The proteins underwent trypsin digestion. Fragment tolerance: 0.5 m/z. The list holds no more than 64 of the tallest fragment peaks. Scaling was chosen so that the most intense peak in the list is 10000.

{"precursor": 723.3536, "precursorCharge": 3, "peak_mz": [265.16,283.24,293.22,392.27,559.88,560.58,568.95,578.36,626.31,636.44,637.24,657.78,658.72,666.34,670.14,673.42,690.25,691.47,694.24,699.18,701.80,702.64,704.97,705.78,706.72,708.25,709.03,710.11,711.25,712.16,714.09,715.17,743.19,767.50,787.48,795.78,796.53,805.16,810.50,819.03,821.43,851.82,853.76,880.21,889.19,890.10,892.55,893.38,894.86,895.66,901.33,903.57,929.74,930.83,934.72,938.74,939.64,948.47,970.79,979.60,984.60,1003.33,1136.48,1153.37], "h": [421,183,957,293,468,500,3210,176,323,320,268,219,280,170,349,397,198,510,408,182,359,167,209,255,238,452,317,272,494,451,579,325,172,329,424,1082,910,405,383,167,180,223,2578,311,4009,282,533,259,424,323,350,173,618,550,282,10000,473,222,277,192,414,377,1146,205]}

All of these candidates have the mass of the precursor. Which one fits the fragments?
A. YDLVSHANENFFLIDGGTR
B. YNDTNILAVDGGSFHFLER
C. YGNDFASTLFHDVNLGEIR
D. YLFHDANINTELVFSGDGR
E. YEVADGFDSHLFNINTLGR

YEVADGFDSHLFNINTLGR, labeled E. Matched b and y ions: 8 for A, 2 for B, 2 for C, 3 for D and 18 for E.

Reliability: almost certain
Fragment annotation:
265.16 → a2
293.22 → b2
392.27 → b3
578.36 → b5
636.44 → y11^2+
673.42 → y6
691.47 → b12^2+
767.50 → y13^2+
795.78 → y14^2+ or b14-H2O^2+
805.16 → b14^2+
853.76 → y15^2+
889.19 → y16^2+
934.72 → y8
938.74 → y17^2+
984.60 → b9
1003.33 → y18^2+